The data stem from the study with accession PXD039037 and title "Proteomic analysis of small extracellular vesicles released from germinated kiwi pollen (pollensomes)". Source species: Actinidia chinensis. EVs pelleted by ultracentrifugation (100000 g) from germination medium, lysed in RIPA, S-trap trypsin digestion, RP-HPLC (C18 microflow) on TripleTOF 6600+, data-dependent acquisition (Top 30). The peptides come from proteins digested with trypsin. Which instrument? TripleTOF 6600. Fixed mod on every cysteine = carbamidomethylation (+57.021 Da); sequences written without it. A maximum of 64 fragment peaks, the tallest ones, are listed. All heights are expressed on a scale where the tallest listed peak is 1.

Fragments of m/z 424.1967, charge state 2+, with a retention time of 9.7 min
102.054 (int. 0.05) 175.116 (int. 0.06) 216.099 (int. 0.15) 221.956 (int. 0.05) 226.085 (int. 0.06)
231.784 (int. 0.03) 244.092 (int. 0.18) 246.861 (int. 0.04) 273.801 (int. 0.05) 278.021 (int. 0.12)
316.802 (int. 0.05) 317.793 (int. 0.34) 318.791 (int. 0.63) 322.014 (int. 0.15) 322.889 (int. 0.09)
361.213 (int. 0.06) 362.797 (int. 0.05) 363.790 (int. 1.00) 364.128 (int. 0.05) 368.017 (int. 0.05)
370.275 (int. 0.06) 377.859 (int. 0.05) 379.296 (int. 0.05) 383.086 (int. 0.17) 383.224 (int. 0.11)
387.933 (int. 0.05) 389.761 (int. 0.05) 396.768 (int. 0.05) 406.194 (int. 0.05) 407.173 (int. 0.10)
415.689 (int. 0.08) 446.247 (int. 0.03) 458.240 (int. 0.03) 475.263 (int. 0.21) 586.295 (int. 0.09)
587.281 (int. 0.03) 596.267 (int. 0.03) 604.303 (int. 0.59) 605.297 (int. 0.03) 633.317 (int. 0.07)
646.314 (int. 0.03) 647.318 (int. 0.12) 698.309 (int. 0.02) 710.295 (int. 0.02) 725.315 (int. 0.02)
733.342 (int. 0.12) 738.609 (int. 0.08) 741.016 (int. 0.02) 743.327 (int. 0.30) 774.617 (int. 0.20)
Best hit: NEENSVR
Match probability: 99%
Competing matches: none close
PTMs: none | Precursor error: -5.1 ppm | Intensity explained: 28% | Cleavages seen: 5 of 6 | Measured neutral mass: 846.379 Da | Order not fixed by the main ion series: S5-V6
Assignments: {"175.116": "y1", "361.213": "y3", "475.263": "y4", "604.303": "y5", "733.342": "y6", "244.092": "b2", "458.240": "y4-NH3", "586.295": "y5-H2O", "587.281": "y5-NH3", "226.085": "b2-H2O", "216.099": "a2", "415.689": "parent-NH3^2", "102.054": "Imm-E"}